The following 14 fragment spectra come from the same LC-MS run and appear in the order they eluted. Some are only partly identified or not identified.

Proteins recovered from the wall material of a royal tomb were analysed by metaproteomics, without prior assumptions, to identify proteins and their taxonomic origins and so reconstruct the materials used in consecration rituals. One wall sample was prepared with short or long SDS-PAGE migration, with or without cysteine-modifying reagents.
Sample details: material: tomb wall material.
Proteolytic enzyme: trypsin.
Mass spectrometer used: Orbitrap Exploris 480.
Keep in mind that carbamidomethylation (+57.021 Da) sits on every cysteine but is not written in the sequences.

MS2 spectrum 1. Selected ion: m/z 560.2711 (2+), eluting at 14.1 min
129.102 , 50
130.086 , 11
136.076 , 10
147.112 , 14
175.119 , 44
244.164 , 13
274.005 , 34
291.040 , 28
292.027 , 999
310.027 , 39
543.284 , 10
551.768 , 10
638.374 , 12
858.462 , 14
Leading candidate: CTGYHNIVR, probability 90%
Elemental formula: C47H74N16O14S | Matched intensity: 7% | Bond coverage: 3 of 8 | Observed mass: 1118.528 Da
Peak assignments:
136.08  immonium Y
175.12  y1
551.77  prec-NH3++
638.37  y5
858.46  y7

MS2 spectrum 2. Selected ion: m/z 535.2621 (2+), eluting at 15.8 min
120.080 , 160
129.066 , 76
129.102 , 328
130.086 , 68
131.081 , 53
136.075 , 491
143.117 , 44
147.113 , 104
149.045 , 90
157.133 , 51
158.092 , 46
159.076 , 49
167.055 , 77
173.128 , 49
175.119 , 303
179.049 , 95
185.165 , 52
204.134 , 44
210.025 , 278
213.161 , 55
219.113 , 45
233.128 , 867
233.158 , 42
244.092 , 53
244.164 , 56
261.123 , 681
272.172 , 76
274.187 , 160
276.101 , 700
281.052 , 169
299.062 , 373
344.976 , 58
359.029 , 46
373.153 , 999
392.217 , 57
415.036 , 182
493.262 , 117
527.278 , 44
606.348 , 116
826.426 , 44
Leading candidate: AGDGYITTSGK, probability 99%
Elemental formula: C45H72N12O18 | Matched intensity: 20% | Bond coverage: 7 of 10 | Observed mass: 1068.510 Da
Peak assignments:
129.07  b2
129.10  y1-H2O
130.09  y1-NH3
136.08  immonium Y
147.11  y1
204.13  y2
244.09  b3
392.22  y4
493.26  y5
606.35  y6
826.43  y8

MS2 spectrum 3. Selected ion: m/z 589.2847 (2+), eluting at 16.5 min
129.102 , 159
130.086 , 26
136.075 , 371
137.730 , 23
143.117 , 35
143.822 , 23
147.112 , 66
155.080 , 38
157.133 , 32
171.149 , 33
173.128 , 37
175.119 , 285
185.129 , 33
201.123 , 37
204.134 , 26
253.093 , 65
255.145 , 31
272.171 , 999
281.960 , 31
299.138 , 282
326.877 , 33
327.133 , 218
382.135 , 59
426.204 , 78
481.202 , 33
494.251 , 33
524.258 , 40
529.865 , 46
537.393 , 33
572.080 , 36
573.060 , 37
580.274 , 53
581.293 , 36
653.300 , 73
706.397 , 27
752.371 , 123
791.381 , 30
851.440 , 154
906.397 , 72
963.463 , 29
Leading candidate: YYVVEHDPR, probability 99%
Elemental formula: C54H76N14O16 | Matched intensity: 77% | Bond coverage: 7 of 8 | Observed mass: 1176.555 Da
Peak assignments:
136.08  immonium Y
175.12  y1
253.09  internal HD
255.15  y2-NH3
272.17  y2
299.14  a2
327.13  b2
382.14  internal EHD
426.20  b3
481.20  internal VEHD
524.26  y4
580.27  prec-H2O++
653.30  y5
752.37  y6
791.38  b6
851.44  y7
906.40  b7

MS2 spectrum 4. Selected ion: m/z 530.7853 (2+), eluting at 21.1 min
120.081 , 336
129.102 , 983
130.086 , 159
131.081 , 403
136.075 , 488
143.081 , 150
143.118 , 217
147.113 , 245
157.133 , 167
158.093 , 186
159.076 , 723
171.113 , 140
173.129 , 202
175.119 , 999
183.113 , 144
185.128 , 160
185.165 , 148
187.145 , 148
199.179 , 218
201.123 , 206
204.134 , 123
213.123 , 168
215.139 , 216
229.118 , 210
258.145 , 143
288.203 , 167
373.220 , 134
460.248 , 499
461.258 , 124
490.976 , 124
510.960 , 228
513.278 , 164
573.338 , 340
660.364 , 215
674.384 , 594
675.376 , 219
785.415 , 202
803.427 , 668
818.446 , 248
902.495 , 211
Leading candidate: SAVETLSPTR, probability 99%
Elemental formula: C44H77N13O17 | Matched intensity: 56% | Bond coverage: 7 of 9 | Observed mass: 1059.556 Da
Peak assignments:
131.08  a2
143.12  internal AV-CO
158.09  y1-NH3
159.08  b2
171.11  internal AV
173.13  internal LS-CO
175.12  y1
183.11  internal LS-H2O
187.15  internal TL-CO
201.12  internal LS
215.14  internal TL
229.12  internal VE
258.15  b3
373.22  y3
460.25  y4
573.34  y5
674.38  y6
803.43  y7
902.50  y8

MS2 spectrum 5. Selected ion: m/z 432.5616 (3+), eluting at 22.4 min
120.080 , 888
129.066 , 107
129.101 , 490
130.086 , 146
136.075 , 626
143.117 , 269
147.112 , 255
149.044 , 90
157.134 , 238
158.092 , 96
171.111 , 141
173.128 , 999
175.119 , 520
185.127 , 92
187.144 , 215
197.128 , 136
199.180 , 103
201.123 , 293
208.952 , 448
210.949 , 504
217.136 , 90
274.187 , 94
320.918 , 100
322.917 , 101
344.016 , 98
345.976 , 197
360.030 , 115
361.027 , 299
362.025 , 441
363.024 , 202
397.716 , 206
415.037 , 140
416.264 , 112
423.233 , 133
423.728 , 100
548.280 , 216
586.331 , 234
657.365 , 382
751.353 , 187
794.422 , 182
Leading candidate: SLDSVHASGPLGR, probability 90%
Elemental formula: C54H90N18O19 | Matched intensity: 30% | Bond coverage: 5 of 12 | Observed mass: 1294.663 Da
Peak assignments:
158.09  y1-NH3
173.13  a2
175.12  y1
201.12  b2
397.72  y8++
548.28  y11++
586.33  y6
657.37  y7
794.42  y8

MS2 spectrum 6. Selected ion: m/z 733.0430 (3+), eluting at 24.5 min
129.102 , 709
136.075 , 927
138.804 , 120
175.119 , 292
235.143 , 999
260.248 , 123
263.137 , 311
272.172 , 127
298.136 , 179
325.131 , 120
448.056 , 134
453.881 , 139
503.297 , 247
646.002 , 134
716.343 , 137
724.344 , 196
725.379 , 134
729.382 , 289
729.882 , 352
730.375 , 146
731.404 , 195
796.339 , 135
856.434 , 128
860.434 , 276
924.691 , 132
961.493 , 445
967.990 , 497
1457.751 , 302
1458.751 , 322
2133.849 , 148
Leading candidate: YVADYKPEAAKTEEVGTVAR, probability 90%
Elemental formula: C97H153N25O33 | Matched intensity: 67% | Bond coverage: 7 of 19 | Observed mass: 2196.107 Da
Peak assignments:
136.08  immonium Y
175.12  y1
235.14  a2
263.14  b2
298.14  internal PEA
503.30  y5
729.38  y14++
729.88  y14++ M+1
731.40  y7
860.43  y8
961.49  y9
967.99  y18++
1457.75  y14
1458.75  y14 M+1

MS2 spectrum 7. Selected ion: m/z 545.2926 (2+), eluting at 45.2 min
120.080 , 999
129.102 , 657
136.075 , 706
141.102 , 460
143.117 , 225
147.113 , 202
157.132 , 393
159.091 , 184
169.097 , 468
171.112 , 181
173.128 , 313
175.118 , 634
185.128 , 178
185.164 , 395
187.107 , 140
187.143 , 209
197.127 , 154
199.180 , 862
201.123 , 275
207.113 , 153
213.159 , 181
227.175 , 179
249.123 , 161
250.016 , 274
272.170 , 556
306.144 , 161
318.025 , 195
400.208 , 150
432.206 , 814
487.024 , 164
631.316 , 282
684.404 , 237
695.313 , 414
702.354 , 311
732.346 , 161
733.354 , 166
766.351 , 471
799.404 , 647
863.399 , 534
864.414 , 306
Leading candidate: LIPAFM[Oxidation]EPR, probability 99%
Elemental formula: C50H80N12O13S | Matched intensity: 48% | Bond coverage: 5 of 8 | Observed mass: 1088.571 Da
Peak assignments:
120.08  immonium F
175.12  y1
199.18  a2
227.18  b2
272.17  y2
400.21  y7-CH4SO++
432.21  y7++
631.32  y5-CH4SO
695.31  y5
702.35  y6-CH4SO
766.35  y6
799.40  y7-CH4SO
863.40  y7

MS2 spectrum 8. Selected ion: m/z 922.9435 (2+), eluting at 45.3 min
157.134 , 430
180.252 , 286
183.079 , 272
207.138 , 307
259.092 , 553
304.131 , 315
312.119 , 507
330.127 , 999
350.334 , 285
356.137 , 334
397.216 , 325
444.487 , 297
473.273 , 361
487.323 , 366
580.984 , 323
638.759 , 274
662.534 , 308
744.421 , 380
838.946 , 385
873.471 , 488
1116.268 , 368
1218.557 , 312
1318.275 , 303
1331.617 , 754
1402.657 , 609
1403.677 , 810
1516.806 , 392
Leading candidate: EEALADEDVEQEQIVK, probability 90%
Elemental formula: C77H125N19O33 | Matched intensity: 41% | Bond coverage: 7 of 15 | Observed mass: 1843.872 Da
Peak assignments:
259.09  b2
312.12  b3-H2O
330.13  b3
487.32  y4
744.42  y6
873.47  y7
1331.62  y11
1402.66  y12

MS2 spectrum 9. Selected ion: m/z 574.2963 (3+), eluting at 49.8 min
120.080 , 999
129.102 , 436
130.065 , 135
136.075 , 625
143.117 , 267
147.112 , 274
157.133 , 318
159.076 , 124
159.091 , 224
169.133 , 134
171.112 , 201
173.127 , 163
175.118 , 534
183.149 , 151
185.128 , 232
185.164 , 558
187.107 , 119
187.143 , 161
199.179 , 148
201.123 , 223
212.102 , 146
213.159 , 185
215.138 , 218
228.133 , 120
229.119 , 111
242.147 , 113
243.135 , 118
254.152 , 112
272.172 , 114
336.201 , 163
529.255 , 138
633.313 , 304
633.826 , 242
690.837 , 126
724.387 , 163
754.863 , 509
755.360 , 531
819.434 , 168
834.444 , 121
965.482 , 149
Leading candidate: VLGADGFGFADTRPAAR, probability 90%
Elemental formula: C76H117N23O23 | Matched intensity: 41% | Bond coverage: 5 of 16 | Observed mass: 1719.867 Da
Peak assignments:
120.08  immonium F
175.12  y1
185.16  a2
213.16  b2
242.15  internal LGA
336.20  y6++
633.31  y12++
690.84  y13++
754.86  y15++
755.36  y15++ M+1

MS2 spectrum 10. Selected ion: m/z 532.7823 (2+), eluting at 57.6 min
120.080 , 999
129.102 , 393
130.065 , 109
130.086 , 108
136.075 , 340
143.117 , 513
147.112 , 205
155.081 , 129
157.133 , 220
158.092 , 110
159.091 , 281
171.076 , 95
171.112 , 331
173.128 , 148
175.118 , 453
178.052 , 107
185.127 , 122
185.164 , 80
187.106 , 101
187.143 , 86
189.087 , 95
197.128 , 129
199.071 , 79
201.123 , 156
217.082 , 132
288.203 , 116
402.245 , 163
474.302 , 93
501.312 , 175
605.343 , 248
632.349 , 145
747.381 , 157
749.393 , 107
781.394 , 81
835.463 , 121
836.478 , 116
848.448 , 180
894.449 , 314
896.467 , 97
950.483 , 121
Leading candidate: AVFDMVVAGR, probability 99%
Elemental formula: C47H77N13O13S | Matched intensity: 43% | Bond coverage: 6 of 9 | Observed mass: 1063.550 Da
Peak assignments:
120.08  immonium F
143.12  a2
158.09  y1-NH3
171.11  b2
175.12  y1
402.25  y4
501.31  y5
632.35  y6
747.38  y7
894.45  y8

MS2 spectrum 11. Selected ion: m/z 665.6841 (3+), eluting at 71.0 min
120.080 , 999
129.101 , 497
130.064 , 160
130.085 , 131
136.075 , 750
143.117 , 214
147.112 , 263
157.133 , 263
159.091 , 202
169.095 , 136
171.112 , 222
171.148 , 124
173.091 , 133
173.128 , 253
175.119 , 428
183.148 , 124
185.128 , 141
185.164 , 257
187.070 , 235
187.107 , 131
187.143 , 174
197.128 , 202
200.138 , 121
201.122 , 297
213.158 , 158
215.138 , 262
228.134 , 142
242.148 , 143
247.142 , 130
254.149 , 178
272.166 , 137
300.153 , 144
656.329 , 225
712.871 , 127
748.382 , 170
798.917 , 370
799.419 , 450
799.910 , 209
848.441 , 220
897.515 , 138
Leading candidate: EGLVTALVGQRPFEMGYK, probability 90%
Elemental formula: C90H143N23O26S | Matched intensity: 47% | Bond coverage: 7 of 17 | Observed mass: 1994.030 Da
Peak assignments:
120.08  immonium F
129.10  y1-H2O
130.09  y1-NH3
136.08  immonium Y
147.11  y1
187.07  b2
300.15  b3
656.33  y11++
712.87  y12++
748.38  y13++
798.92  y14++
799.42  y14++ M+1
848.44  y15++

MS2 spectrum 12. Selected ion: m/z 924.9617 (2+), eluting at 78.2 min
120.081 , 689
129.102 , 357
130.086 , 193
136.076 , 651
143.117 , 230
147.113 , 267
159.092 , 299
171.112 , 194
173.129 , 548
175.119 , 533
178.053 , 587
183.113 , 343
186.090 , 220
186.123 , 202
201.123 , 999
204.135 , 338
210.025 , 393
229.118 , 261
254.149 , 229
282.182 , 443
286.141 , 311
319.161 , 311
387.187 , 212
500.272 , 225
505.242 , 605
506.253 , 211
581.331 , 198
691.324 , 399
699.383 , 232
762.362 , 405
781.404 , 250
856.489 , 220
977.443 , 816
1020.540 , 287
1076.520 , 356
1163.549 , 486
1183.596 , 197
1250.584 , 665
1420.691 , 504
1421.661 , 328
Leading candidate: VTVEGLSSVSQAWWDGK, probability 99%
Elemental formula: C83H125N21O27 | Matched intensity: 65% | Bond coverage: 12 of 16 | Observed mass: 1847.909 Da
Peak assignments:
129.10  y1-H2O
130.09  y1-NH3
143.12  internal GL-CO
147.11  y1
159.09  immonium W
171.11  internal GL
173.13  a2
183.11  b2-H2O
186.12  y2-H2O
201.12  b2
204.14  y2
229.12  internal VE
282.18  b3-H2O
286.14  internal VEG
319.16  y3
387.19  internal TVEG
505.24  y4
581.33  b6-H2O
691.32  y5
762.36  y6
977.44  y8
1076.52  y9
1163.55  y10
1250.58  y11
1420.69  y13

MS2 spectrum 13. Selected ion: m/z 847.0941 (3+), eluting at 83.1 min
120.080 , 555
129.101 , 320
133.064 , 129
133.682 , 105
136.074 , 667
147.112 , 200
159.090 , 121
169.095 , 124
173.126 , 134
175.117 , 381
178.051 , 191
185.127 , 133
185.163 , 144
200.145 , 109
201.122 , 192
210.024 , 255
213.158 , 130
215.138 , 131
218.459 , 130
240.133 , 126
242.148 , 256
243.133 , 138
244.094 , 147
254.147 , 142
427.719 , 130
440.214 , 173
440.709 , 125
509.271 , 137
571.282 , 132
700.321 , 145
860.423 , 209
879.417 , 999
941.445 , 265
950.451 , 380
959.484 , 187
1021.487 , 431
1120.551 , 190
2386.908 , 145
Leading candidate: GALEEAGALEYTTIVAAPASDSAGFK, probability 90%
Elemental formula: C112H175N27O40 | Matched intensity: 64% | Bond coverage: 8 of 25 | Observed mass: 2538.260 Da
Peak assignments:
120.08  immonium F
129.10  y1-H2O
136.07  immonium Y
147.11  y1
169.10  internal AP
185.13  internal AL
185.16  internal IV-CO
213.16  internal IV
215.14  internal TI
240.13  internal AAP
242.15  b3
243.13  internal LE
440.21  y9++
509.27  y5
879.42  y9
941.45  b10
950.45  y10
1021.49  y11
1120.55  y12

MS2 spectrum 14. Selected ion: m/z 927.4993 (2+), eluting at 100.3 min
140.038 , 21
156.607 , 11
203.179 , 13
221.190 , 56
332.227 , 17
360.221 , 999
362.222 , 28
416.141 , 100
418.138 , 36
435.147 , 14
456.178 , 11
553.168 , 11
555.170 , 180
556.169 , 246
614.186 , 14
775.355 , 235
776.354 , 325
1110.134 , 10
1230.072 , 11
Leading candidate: VCRM[Oxidation]RGIPIFTFVNK, probability 35%; or another sequence or form, probability 65%
Observed mass: 1852.984 Da
Peak assignments:
360.22  y3
776.35  b6